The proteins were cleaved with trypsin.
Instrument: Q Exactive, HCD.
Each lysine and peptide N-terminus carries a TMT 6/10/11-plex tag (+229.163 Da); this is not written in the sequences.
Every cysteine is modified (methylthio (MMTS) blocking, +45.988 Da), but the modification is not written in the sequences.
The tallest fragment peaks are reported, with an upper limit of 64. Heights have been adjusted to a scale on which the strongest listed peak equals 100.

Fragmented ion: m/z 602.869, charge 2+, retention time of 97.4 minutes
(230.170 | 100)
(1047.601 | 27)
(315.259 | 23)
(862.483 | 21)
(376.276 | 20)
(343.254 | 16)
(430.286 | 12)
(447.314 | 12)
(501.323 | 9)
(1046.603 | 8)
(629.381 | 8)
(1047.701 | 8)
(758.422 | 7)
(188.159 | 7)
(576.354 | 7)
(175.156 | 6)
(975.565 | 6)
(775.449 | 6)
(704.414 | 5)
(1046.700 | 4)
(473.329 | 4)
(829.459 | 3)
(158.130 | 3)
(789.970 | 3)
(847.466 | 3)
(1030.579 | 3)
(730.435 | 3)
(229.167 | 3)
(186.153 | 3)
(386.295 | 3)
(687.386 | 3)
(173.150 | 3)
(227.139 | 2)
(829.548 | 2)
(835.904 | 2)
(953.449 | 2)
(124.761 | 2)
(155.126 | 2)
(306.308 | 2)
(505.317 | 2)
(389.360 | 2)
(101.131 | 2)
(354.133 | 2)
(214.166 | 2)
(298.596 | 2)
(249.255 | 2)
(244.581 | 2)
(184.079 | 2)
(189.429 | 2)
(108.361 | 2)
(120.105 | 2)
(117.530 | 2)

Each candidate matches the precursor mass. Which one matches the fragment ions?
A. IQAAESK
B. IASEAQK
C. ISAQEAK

Option C. Matched fragment ions of the b and y series: 4 for A, 6 for B and 12 for C.

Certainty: firm
Annotated peaks: tag ion at 230.170, a1 at 315.259, b1 at 343.254, y1 at 376.276, b2 at 430.286, y2 at 447.314, a3 at 473.329, b3 at 501.323, y3 at 576.354, b4 at 629.381, y4-NH3 at 687.386, y4 at 704.414, b5 at 758.422, y5 at 775.449, b6 at 829.459, y6 at 862.483